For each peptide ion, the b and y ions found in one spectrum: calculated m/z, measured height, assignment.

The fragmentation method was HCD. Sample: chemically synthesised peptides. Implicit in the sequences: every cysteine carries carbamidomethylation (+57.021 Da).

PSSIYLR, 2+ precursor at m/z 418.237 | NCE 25
175.119;57 y_1
185.092;292 b_2
272.124;62 b_3
282.679;3 y_4 2+
288.203;32 y_2
326.195;3 y_5 2+
369.711;3 y_6 2+
385.208;24 b_4
451.266;238 y_3
548.271;13 b_5
564.350;118 y_4
651.382;707 y_5
661.356;13 b_6
738.414;999 y_6

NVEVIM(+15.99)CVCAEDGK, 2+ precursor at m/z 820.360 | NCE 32
147.113;207 y_1
204.134;999 y_2
214.119;372 b_2
319.161;68 y_3
343.161;415 b_3
442.230;147 b_4
519.241;59 y_5
679.272;219 y_6
778.340;71 y_7
938.371;225 y_8
1085.406;226 y_9
1198.490;258 y_10
1297.558;63 y_11

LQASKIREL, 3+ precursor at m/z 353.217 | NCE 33
132.102;42 y_1
242.150;62 b_2
261.145;15 y_2
264.661;37 b_5 2+
313.187;16 b_3
321.203;108 b_6 2+
329.716;103 y_5 2+
373.232;210 y_6 2+
400.219;77 b_4
408.751;105 y_7 2+
417.246;622 y_3
463.775;312 b_8 2+
472.780;13 y_8 2+
528.314;23 b_5
530.330;999 y_4
641.398;34 b_6
658.425;287 y_5
745.457;495 y_6
816.494;110 y_7